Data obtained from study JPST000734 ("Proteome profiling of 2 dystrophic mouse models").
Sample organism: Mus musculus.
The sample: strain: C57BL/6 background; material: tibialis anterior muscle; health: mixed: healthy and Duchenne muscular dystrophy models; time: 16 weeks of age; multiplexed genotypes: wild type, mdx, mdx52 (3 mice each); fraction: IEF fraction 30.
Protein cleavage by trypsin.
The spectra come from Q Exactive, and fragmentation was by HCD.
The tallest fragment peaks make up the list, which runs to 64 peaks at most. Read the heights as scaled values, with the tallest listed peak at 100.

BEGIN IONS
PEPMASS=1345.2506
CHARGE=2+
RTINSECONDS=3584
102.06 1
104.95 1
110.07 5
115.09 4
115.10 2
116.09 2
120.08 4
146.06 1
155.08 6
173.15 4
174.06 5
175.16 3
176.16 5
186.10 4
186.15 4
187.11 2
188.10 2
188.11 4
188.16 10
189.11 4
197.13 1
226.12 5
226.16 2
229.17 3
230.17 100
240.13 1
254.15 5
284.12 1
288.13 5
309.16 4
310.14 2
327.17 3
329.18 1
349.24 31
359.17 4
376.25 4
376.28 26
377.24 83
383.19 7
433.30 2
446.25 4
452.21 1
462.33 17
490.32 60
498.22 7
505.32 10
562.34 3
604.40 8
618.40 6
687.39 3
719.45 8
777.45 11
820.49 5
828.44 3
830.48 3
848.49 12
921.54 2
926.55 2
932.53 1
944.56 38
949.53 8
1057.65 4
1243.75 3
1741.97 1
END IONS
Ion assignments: {"immonium E": 102.06, "immonium F": 120.08, "PG internal": 155.08, "SV internal": 187.11, "PQ internal": 226.12, "cleaved tag": 230.17, "PGV internal": 254.15, "PW[Trp->Kynurenin] internal": 288.13, "PQT-H2O internal": 309.16, "PQT internal": 327.17, "a1": 349.24, "PW[Trp->Kynurenin]A internal": 359.17, "y1": 376.28, "b1": 377.24, "PGVE internal": 383.19, "a2": 462.33, "b2": 490.32, "PGVED internal": 498.22, "y2": 505.32, "y3": 618.40, "y4": 719.45, "b4": 777.45, "a5": 820.49, "b5-H2O": 830.48, "b5": 848.49, "a6": 921.54, "y6-H2O": 926.55, "y6": 944.56, "b6": 949.53, "y7": 1057.65, "y9": 1243.75}
Peptide candidates:
1. [TMT6plex]-FLPW[Trp->Kynurenin]ATPGVEDSVLPQTLEK[TMT6plex] | high
Modified residues: a TMT 6/10/11-plex tag on the N-terminus, oxidation to kynurenine on W4 and a TMT 6/10/11-plex tag on K20; Monoisotopic mass: 2688.4780 Da; Error: +3.2 ppm; Cleavages seen: 12 of 19; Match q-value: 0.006; Taxon: Mus musculus; Measured neutral mass: 2688.487 Da